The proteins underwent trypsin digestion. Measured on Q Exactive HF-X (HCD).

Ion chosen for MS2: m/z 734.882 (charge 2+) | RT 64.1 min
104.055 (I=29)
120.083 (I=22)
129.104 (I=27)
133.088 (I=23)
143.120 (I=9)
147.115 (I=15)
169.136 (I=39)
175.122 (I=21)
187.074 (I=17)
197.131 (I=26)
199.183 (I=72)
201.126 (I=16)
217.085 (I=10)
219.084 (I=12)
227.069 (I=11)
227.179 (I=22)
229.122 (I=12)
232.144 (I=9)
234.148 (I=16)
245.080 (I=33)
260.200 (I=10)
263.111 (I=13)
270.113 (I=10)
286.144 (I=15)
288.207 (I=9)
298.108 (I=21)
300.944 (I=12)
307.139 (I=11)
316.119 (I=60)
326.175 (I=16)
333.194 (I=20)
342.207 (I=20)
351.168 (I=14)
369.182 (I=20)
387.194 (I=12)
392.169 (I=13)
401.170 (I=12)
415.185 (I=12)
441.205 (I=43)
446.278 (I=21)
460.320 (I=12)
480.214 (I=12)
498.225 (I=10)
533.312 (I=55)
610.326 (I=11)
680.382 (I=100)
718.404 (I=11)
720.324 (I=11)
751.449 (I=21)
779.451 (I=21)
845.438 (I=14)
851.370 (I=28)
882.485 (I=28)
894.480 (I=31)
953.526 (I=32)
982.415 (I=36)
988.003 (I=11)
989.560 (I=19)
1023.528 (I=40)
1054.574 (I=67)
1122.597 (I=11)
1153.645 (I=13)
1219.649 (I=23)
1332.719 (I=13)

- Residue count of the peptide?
  It contains 13 residues.

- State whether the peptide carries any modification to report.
  No, nothing to report.

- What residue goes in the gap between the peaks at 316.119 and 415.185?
  A gap of 99.066 fits valine (V), residue mass 99.068.

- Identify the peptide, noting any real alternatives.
  EDAVTAMYQLLSK (prob. 0.99)

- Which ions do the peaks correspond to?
  1054.574: y9
316.119: b3
245.080: b2
953.526: y8
104.055: immonium M
882.485: y7
129.104: y1-H2O
751.449: y6
298.108: b3-H2O
234.148: y2
147.115: y1
286.144: int DAV
1153.645: y10
415.185: b4
460.320: y4
387.194: a4
227.069: b2-H2O
498.225: b5-H2O
217.085: a2